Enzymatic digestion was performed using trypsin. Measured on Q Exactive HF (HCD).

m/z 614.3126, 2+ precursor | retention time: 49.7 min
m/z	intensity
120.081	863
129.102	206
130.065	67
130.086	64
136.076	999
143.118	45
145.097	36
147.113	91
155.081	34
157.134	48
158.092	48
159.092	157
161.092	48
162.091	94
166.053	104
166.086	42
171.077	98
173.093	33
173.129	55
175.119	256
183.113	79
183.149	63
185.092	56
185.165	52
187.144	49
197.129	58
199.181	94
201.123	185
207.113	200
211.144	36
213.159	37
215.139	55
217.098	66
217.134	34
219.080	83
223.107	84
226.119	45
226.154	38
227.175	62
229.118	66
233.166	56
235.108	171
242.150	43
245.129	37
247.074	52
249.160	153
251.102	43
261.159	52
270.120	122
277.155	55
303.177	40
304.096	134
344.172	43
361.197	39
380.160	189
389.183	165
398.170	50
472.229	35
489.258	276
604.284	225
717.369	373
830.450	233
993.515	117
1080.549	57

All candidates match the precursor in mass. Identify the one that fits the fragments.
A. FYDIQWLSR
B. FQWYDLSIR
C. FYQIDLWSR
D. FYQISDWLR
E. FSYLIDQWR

E, which is FSYLIDQWR.

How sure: confident
Fragment annotation: 136.08 Imm-Y | 120.08 Imm-F | 717.37 y5 | 489.26 y3 | 175.12 y1 | 830.45 y6 | 604.28 y4 | 207.11 a2 | 380.16 b3-H2O | 201.12 internal ID-CO | 235.11 b2 | 159.09 Imm-W | 249.16 internal YL-CO | 993.52 y7 | 199.18 internal LI-CO | 223.11 internal SY-CO | 229.12 internal ID | 217.10 b2-H2O | 227.18 internal LI | 1080.55 y8 | 277.16 internal YL | 398.17 b3 | 158.09 y1-NH3 | 344.17 y2-NH3 | 251.10 internal SY | 361.20 y2 | 472.23 y3-NH3